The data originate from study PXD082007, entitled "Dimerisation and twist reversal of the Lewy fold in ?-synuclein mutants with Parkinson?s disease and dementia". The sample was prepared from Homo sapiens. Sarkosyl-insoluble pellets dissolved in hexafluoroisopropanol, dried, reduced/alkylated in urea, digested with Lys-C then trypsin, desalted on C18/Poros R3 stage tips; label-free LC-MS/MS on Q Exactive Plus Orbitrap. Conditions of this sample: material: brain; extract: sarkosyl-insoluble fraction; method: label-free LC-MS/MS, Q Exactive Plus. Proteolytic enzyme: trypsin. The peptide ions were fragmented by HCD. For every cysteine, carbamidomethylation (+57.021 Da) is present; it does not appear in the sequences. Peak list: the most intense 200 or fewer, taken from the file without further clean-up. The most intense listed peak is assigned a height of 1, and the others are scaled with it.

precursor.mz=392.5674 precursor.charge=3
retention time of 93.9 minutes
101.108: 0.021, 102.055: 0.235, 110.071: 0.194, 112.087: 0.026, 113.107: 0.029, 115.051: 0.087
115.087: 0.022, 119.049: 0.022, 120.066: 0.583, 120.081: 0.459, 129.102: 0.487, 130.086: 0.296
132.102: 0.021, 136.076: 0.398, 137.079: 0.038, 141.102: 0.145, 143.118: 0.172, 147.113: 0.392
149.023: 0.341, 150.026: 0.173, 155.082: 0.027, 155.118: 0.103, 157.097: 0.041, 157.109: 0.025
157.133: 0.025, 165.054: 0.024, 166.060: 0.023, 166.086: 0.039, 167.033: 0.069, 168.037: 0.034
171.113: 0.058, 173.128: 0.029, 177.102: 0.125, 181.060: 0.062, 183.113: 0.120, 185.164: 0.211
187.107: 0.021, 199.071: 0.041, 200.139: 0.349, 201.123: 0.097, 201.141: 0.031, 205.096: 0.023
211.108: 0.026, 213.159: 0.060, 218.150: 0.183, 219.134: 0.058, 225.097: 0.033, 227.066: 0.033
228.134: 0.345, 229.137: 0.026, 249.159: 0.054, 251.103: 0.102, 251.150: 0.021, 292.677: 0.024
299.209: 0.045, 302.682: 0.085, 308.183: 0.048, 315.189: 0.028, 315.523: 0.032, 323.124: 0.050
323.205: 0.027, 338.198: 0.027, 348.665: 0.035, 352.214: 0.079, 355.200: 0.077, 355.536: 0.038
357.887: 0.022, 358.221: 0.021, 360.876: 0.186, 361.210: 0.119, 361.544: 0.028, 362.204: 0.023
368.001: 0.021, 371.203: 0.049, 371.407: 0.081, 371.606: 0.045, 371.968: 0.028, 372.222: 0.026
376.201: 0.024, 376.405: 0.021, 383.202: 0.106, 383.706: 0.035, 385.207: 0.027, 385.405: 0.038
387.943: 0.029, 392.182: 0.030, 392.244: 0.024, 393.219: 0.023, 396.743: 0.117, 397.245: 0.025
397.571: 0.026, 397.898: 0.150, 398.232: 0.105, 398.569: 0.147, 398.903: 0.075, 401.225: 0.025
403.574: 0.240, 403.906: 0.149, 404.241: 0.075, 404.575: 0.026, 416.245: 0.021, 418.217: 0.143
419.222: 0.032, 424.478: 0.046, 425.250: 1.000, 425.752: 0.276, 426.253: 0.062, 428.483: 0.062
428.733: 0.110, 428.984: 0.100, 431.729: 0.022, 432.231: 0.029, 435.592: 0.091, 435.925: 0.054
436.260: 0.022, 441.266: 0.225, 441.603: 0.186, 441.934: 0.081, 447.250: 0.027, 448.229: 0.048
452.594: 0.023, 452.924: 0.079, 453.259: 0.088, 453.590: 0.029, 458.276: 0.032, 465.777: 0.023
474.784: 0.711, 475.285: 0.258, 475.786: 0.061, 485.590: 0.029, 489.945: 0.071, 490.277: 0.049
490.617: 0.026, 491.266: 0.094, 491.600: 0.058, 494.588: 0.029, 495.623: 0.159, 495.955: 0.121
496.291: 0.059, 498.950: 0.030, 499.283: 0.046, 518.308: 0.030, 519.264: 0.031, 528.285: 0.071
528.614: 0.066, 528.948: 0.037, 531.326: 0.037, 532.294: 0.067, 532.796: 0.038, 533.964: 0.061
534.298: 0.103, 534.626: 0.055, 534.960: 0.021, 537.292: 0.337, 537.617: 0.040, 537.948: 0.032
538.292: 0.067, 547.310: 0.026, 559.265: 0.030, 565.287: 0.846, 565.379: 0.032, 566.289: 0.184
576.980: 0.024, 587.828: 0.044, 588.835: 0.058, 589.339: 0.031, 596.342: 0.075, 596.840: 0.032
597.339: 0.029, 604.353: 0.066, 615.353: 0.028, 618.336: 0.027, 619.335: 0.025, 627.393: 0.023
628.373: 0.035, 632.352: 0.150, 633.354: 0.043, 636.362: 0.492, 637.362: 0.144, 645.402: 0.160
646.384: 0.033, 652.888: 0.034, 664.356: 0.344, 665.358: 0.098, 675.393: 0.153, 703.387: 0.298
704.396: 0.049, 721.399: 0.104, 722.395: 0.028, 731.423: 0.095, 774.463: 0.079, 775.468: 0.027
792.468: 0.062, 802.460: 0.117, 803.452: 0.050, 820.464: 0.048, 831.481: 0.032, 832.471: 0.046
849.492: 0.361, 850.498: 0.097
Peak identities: 147.113 -> y1, 218.150 -> y2, 645.402 -> y6, 323.205 -> y6^2, 792.468 -> y7, 396.743 -> y7^2, 849.492 -> y8, 425.250 -> y8^2, 474.784 -> y9^2, 531.326 -> y10^2, 115.051 -> b2, 228.134 -> b3, 129.102 -> y1-18, 130.086 -> y1-17, 201.123 -> y2-17, 627.393 -> y6-18, 628.373 -> y6-17, 774.463 -> y7-18, 831.481 -> y8-18, 832.471 -> y8-17, 416.245 -> y8-18^2, 465.777 -> y9-18^2, 200.139 -> a3, 448.229 -> int. GFSR, 101.108 -> imm. K, 112.087 -> imm. R-17, 120.081 -> imm. F, 201.141 -> a3 M+1, 229.137 -> b3 M+1, 397.245 -> y7^2 M+1, 425.752 -> y8^2 M+1, 426.253 -> y8^2 M+2, 475.285 -> y9^2 M+1, 475.786 -> y9^2 M+2, 775.468 -> y7-18 M+1, 850.498 -> y8 M+1
Sequences that fit:
1. GGLVGFSRALAK: 0.99
Modified residues: none; Monoisotopic mass: 1174.6822 Da; Matched intensity: 32%; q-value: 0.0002; Protein's organism: Homo sapiens; Measured neutral mass: 1174.680 Da; Order taken from the database: S7-L10